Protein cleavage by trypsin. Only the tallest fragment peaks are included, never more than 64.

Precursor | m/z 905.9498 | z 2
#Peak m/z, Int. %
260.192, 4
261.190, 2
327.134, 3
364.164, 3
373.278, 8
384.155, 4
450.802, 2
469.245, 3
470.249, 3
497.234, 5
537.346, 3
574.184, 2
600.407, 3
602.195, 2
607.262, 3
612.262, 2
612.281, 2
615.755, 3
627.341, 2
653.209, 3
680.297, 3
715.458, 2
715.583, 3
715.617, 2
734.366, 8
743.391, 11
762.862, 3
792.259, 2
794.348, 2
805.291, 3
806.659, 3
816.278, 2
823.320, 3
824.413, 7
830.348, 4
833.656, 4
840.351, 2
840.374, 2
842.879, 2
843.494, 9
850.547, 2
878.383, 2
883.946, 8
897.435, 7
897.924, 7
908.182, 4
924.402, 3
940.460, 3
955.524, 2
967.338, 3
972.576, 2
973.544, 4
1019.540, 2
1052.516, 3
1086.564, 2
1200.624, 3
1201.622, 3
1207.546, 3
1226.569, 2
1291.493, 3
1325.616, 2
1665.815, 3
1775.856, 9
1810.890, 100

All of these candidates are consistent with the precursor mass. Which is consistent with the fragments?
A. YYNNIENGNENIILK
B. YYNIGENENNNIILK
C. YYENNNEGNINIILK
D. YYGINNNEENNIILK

Best fit: D
Tally of matched b and y ions: 6 for A, 6 for B, 5 for C and 10 for D.

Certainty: firm, 99%
Fragment matches: y2 +LK (260.192) | y3 +I (373.278) | y5 +NI (600.407) | y7 +EN (843.494) | y9 +NE (1086.564) | y10 +N (1200.624) | y14^2 (824.413) | b2 +YY (327.134) | b3 +G (384.155) | b4 +I (497.234) | y8-17 (955.524) | y13-17^2 (734.366) | a4 (469.245) | precursor-17^2 (897.435) | precursor (1810.890) | y10 M+1 (1201.622)